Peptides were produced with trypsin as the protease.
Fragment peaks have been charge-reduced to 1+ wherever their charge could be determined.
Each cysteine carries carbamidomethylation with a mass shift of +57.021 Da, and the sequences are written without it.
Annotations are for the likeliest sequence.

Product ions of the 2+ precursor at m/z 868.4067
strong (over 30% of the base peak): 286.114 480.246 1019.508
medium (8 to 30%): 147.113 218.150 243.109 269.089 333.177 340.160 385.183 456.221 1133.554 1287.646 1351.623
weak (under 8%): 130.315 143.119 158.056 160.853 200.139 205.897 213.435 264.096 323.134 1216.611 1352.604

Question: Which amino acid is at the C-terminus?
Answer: Lysine, i.e. K.

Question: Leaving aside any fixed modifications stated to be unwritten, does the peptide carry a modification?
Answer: The answer is yes: carbamylation on the N-terminus and oxidation on M5.

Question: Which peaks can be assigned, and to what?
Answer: 147.113 [y1] | 158.056 [b1] | 200.139 [y2-H2O] | 218.150 [y2] | 269.089 [b2-NH3] | 286.114 [b2] | 333.177 [y3] | 385.183 [b3] | 456.221 [b4] | 480.246 [y4] | 1019.508 [y9] | 1133.554 [y10] | 1351.623 [y12]

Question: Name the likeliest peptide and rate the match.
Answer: (+43.01)-NQVAM(+15.99)NPNNTIFDAK, 85%

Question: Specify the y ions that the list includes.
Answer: y1, y2, y3, y4, y9, y10 and y12.

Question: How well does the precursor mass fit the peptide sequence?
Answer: Computed m/z 868.4070, giving -0.4 ppm error.

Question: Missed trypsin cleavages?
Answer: Zero.